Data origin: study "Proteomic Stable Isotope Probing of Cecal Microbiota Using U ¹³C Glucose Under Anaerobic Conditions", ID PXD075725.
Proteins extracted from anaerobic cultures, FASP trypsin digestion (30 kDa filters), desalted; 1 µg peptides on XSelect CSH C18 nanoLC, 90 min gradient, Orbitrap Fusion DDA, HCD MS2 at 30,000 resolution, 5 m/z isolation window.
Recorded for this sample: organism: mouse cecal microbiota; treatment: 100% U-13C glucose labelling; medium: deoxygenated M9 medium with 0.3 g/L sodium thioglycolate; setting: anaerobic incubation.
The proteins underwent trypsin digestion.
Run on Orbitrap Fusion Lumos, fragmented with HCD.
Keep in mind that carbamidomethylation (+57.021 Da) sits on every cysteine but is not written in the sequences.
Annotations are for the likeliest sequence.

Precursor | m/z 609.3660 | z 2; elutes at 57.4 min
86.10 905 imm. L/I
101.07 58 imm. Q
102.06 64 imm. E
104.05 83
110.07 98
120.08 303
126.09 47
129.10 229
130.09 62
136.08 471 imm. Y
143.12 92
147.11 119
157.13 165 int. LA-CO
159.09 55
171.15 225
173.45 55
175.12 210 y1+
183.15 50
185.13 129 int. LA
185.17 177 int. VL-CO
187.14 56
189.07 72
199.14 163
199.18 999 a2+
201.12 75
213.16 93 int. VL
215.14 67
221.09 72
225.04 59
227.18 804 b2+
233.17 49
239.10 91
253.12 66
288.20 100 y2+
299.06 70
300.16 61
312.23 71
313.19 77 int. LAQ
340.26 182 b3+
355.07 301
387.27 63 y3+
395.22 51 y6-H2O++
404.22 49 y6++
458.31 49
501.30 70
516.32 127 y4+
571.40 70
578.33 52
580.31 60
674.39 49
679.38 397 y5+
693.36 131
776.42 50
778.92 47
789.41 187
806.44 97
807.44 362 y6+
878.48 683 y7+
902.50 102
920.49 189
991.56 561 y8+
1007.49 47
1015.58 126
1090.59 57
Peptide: LLLAQYEVLR
Conf.: secure
Runners-up: nothing close
Calculated mass: 1216.7180 Da | Error: -0.4 ppm | Explained intensity: 62% | Precursor neutral mass: 1216.717 Da | Stretches of unproven order: none